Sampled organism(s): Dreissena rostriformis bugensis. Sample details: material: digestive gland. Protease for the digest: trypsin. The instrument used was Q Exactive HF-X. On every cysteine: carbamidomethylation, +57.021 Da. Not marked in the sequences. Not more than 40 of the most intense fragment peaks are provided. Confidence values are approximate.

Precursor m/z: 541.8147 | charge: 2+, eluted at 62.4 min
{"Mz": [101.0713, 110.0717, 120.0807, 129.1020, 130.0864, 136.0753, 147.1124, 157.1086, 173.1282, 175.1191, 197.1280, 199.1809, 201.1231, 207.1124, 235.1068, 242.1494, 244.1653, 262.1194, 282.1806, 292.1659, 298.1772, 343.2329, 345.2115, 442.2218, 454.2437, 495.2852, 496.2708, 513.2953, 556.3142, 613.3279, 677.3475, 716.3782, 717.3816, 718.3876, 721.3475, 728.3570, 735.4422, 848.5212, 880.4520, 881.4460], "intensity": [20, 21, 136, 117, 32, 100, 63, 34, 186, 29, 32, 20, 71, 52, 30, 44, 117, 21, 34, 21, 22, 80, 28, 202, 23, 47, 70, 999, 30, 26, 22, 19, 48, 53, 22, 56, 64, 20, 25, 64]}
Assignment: FSITYKPVK, probability 70%
Peak assignments: immonium F (120.08); y1-H2O (129.10); immonium Y (136.08); y3 (343.23); y6 (735.44); y1 (147.11); a2 (207.11); y1-NH3 (130.09); b2 (235.11); y7 (848.52)